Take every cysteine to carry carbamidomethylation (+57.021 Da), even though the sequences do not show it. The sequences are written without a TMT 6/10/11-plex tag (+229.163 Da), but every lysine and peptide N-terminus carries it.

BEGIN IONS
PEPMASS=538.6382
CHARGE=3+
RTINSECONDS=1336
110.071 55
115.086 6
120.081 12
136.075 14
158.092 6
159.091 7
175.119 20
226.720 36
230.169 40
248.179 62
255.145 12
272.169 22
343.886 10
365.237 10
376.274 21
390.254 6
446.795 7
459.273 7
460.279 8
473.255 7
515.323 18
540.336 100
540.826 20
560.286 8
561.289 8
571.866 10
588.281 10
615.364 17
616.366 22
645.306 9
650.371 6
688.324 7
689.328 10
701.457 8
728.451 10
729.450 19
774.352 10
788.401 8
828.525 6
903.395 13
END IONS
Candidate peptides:
* TQVGLVVESAEPR | confident
Modifications: only the fixed ones | Precursor error: -3.7 ppm | Matched intensity: 35% | Backbone bonds with an ion: 6 of 12 | Precursor neutral mass: 1612.893 Da
Ions assigned:
m/z 158.092: y1-NH3
m/z 175.119: y1
m/z 230.169: tag ion
m/z 255.145: y2-NH3
m/z 272.169: y2
m/z 459.273: b2
m/z 540.336: b3-H2O
m/z 615.364: b4
m/z 688.324: y6
m/z 728.451: b5

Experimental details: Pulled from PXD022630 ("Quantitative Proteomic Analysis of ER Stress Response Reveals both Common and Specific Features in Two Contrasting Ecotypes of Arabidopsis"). The sample originates from Arabidopsis thaliana. Sample conditions: material: whole seedlings. The proteins were cleaved with trypsin. Instrument: Q Exactive; fragmentation: HCD.